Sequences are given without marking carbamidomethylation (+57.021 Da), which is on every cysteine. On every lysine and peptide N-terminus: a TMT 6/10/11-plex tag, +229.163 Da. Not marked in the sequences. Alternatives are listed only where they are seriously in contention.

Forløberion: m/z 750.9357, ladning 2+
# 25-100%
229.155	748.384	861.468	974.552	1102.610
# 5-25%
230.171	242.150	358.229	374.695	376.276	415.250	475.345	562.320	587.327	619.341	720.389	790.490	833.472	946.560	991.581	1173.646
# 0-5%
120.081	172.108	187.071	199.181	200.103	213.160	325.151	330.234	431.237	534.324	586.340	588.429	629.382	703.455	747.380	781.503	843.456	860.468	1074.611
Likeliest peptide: QGFGELLQAVPL, 99%
PTMs: only the fixed ones
Elemental formula: C67[13C]4H114N15[15N]O19
Backbone bonds with an ion: 10 of 11
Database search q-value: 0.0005
From protein: DNA repair nuclease/redox regulator APEX1 (APEX1, P27695)
Position in protein: 238-249
Organism: Homo sapiens
Observed mass: 1499.857 Da
Peptide ends: one end was not made by the enzyme
Residues the ladder does not order: P11-L12
Labelled peaks: 120.08 is imm. F, 172.11 is int. QA-CO, 187.07 is int. GE, 200.10 is int. QA, 229.16 is y_2, 230.17 is cleaved tag, 242.15 is int. LQ, 330.23 is a_1, 358.23 is b_1, 415.25 is b_2, 534.32 is a_3, 562.32 is b_3, 619.34 is b_4, 720.39 is a_5, 748.38 is b_5, 833.47 is a_6, 843.46 is b_6-H2O, 861.47 is b_6, 946.56 is a_7, 974.55 is b_7, 1074.61 is a_8, 1102.61 is b_8, 1173.65 is b_9

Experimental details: organism=Homo sapiens. Enzyme: trypsin. The fragmentation method was HCD, and the measurements were made on Q Exactive.